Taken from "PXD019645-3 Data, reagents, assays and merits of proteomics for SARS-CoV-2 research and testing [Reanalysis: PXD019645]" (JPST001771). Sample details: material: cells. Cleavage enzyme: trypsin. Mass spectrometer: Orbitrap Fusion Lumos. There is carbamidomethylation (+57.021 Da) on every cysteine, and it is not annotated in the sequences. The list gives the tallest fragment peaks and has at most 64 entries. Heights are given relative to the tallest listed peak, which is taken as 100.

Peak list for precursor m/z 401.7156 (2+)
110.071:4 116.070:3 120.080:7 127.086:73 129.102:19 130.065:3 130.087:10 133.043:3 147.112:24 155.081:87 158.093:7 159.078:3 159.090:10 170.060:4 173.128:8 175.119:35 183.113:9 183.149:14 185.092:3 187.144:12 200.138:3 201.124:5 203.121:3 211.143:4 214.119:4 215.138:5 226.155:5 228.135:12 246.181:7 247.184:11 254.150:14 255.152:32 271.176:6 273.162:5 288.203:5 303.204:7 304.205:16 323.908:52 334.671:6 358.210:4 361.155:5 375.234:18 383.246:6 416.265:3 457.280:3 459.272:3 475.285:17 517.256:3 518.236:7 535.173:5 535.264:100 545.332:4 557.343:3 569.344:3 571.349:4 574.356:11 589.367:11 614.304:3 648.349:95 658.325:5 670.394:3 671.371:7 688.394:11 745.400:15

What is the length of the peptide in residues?
7 residues in total.

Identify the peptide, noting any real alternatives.
GPLCSLR
Probability correct: 0.99

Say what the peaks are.
a2 127.086; immonium C(cam) 133.043; b2 155.081; y1-NH3 158.093; internal SL-CO 173.128; y1 175.119; internal SL-H2O 183.113; internal PL-CO 183.149; internal SL 201.124; internal PL 211.143; y2-NH3 271.176; y2 288.203; y3-NH3 358.210; internal LCS 361.155; y3 375.234; y4-H2O 517.256; y4-NH3 518.236; y4 535.264; y5 648.349; y6 745.400